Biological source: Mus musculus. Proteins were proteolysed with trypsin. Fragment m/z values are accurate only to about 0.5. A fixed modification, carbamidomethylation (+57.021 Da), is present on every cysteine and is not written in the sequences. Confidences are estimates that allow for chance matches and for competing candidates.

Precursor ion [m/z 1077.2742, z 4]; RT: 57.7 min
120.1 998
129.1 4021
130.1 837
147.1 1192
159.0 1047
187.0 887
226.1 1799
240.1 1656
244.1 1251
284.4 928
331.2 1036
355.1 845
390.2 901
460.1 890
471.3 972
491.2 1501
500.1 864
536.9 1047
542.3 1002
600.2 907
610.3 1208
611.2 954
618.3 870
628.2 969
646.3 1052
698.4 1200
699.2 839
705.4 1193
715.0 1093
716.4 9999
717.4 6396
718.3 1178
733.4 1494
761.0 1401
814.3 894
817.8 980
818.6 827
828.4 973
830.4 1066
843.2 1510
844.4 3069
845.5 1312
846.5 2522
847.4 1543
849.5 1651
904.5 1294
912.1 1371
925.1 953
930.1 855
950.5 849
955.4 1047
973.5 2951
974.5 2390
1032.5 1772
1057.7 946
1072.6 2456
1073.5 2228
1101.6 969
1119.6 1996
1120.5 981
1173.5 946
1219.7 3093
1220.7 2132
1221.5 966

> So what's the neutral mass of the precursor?
4305.068 Da. Working: subtract the proton mass 1.00728 from the m/z, then multiply by 4.

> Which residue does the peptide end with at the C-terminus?
Lysine, i.e. K.

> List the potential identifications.
KDSEWSLGESPAGGEEQDKQNANSQLSTLFVEKPQTGSVK
Match confidence: 99%

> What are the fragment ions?
147.1: y1, 390.2: y4, 491.2: y5, 716.4: y7, 844.4: y8, 973.5: y9, 1072.6: y10, 536.9: y10(2+), 1219.7: y11, 761.0: y14(2+), 925.1: y17(2+), 244.1: b2, 331.2: b3, 646.3: b5, 733.4: b6, 846.5: b7, 1032.5: b9, 1119.6: b10, 830.4: b16(2+), 129.1: y1-H2O, 698.4: y7-H2O, 828.4: b7-H2O, 1101.6: b10-H2O, 618.3: a5, 705.4: a6, 120.1: imm. F, 159.0: imm. W, 845.5: y8 M+1, 847.4: b7 M+1, 1120.5: b10 M+1, 1220.7: y11 M+1

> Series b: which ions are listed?
b2, b3, b5, b6, b7, b9, b10 and b16.

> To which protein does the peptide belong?
MyBP-C slow (Mybpc1, G0YZM8), residues 57 to 96.